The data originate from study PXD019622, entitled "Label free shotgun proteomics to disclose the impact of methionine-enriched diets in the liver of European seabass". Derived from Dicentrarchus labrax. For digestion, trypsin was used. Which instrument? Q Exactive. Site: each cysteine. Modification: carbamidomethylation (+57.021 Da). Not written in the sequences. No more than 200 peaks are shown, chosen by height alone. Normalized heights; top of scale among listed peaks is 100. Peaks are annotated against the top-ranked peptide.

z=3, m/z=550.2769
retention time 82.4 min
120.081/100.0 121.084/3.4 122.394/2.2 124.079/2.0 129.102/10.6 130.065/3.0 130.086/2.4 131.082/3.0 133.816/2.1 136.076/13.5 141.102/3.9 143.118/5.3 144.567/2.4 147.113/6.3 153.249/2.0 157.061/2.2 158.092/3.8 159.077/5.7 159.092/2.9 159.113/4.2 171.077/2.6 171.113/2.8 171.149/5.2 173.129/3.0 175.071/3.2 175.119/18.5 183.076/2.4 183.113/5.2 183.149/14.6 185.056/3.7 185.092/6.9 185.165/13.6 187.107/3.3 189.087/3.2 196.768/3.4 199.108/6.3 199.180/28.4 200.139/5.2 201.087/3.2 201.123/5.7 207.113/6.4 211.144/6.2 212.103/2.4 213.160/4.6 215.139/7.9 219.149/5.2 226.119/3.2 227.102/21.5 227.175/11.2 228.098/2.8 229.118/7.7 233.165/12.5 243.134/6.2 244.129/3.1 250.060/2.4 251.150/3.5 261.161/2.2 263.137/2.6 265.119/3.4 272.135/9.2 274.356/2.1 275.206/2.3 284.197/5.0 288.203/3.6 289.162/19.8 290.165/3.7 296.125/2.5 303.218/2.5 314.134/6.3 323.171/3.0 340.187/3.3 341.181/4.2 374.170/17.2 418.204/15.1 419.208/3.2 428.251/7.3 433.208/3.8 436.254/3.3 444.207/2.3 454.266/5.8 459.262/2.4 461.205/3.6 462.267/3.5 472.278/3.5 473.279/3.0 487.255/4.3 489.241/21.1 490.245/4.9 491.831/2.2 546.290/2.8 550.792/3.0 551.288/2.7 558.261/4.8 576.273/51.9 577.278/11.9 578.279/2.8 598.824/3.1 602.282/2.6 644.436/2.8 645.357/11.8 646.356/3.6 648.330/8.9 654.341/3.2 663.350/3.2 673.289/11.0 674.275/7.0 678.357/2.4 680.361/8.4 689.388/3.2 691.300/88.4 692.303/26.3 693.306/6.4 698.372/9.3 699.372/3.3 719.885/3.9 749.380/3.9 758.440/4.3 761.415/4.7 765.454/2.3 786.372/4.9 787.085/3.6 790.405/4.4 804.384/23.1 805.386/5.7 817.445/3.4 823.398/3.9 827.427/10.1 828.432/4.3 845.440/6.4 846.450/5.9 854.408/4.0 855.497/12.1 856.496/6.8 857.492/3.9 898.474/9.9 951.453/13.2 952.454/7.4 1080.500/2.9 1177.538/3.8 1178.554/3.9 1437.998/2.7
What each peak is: 175.12 (y1), 289.16 (y2), 418.20 (y3), 489.24 (y4), 576.27 (y5), 691.30 (y6), 804.38 (y7), 951.45 (y8), 1080.50 (y9), 1177.54 (y10), 227.18 (b2), 284.20 (b3), 472.28 (b5), 698.37 (b7), 845.44 (b8), 158.09 (y1-NH3), 272.14 (y2-NH3), 558.26 (y5-H2O), 673.29 (y6-H2O), 674.28 (y6-NH3), 786.37 (y7-H2O), 454.27 (b5-H2O), 680.36 (b7-H2O), 827.43 (b8-H2O), 199.18 (a2), 817.45 (a8), 131.08 (GT-CO internal), 143.12 (LG-CO internal), 159.08 (GT internal), 171.08 (TS-H2O internal), 171.11 (LG internal), 183.08 (AE-H2O internal), 185.09 (SP internal), 189.09 (TS internal), 199.11 (PE-CO internal), 201.09 (AE internal), 201.12 (ID-CO internal), 227.10 (PE internal), 229.12 (ID internal), 233.17 (FI-CO internal), 261.16 (FI internal), 296.13 (SPE-H2O internal), 314.13 (SPE internal), 374.17 (PEF internal), 461.21 (SPEF internal), 487.26 (PEFI internal), 602.28 (PEFID internal), 120.08 (immonium F), 121.08 (immonium F 13C), 290.17 (y2 13C), 419.21 (y3 13C), 490.25 (y4 13C), 577.28 (y5 13C), 578.28 (y5 13C2), 692.30 (y6 13C), 693.31 (y6 13C2), 699.37 (b7 13C), 805.39 (y7 13C), 828.43 (b8-H2O 13C), 846.45 (b8 13C), 952.45 (y8 13C)
Putative peptide: ILGTSPEFIDSAENR - 0.99
Molecular formula: C71H113N19O26 | Error: -0.9 ppm | Intensity explained: 67% | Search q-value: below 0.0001 | Protein's organism: Dicentrarchus labrax